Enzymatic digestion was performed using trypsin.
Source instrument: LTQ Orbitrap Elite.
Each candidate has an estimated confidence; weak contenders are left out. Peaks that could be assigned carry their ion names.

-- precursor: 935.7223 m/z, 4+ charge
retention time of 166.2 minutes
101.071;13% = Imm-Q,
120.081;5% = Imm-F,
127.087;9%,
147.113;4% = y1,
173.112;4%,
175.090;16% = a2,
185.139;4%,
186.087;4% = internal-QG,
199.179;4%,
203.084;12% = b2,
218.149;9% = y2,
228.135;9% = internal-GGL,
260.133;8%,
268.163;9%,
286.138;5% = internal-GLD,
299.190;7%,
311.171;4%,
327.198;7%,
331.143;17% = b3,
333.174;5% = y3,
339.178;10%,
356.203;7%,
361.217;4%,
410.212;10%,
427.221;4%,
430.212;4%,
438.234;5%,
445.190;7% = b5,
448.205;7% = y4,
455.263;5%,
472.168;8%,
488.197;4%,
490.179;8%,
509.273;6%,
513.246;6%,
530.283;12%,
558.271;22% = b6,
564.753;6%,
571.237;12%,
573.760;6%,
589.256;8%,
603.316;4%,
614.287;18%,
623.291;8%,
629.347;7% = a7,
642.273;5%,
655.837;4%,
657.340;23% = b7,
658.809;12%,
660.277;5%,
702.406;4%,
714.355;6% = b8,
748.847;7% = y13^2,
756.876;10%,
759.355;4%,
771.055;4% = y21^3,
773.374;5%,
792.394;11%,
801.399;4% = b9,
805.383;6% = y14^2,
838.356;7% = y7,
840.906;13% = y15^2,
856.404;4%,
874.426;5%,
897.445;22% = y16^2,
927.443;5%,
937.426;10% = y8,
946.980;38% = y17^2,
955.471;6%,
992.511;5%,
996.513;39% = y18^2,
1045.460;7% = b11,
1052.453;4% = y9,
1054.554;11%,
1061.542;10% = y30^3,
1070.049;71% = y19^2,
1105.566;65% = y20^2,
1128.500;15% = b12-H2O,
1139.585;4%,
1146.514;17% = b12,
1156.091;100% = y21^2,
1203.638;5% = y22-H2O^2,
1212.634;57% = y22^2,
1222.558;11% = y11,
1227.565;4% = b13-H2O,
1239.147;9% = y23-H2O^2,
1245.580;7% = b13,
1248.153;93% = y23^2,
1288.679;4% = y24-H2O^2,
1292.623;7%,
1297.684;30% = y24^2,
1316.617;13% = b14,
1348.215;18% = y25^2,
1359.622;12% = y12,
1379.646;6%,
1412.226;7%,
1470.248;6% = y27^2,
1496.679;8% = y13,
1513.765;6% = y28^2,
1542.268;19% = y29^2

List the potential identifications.
AMQGGLVGSDETVALTAFVVIALHHGLDVFQDDDAK
Confidence: confident, 99%

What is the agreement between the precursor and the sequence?
Referenced to the computed m/z of 935.7214, the error is +1.0 ppm.

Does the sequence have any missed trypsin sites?
None present.

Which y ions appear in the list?
y1, y2, y3, y4, y7, y8, y9, y11, y12, y13, y14, y15, y16, y17, y18, y19, y20, y21, y22, y23, y24, y25, y27, y28, y29 and y30.